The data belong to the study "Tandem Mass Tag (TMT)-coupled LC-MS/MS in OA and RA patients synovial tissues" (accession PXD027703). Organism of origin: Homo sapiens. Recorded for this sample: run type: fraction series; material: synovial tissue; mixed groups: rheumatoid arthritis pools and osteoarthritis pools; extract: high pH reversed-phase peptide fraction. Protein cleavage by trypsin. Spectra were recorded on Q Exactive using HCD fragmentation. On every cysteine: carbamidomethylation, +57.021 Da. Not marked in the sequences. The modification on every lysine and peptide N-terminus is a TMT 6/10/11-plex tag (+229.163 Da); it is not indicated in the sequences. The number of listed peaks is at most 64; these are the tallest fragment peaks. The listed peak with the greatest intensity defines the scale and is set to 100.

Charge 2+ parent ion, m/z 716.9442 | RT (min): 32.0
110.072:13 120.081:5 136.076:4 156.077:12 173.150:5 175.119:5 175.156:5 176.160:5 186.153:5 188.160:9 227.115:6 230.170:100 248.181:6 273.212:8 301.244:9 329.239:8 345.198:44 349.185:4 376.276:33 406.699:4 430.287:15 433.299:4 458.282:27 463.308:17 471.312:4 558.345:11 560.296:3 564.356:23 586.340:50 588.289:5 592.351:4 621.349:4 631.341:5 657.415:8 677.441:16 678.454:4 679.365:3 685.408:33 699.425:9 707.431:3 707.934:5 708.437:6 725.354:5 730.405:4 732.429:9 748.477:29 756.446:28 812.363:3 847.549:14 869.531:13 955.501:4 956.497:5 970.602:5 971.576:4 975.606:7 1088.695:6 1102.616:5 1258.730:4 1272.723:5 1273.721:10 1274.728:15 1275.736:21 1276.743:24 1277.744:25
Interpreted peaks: 230.170 = cleaved tag, 586.340 = b3, 345.198 = b1, 685.408 = b4, 376.276 = y1, 748.477 = y5, 756.446 = b5, 458.282 = b2, 564.356 = y3, 463.308 = y2, 677.441 = y4, 430.287 = a2, 847.549 = y6, 869.531 = b6, 558.345 = a3, 657.415 = a4, 975.606 = y7, 1088.695 = y8, 708.437 = p-NH3++, 707.934 = p-H2O++
Putative peptide: N(deam)LQVALTSK [almost certain]
PTMs: deamidation on N1 | Elemental formula: C58[13C]8H115N13[15N]2O19 | Monoisotopic mass: 1431.8703 Da | Matched intensity: 61% | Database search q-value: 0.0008 | Neutral mass: 1431.874 Da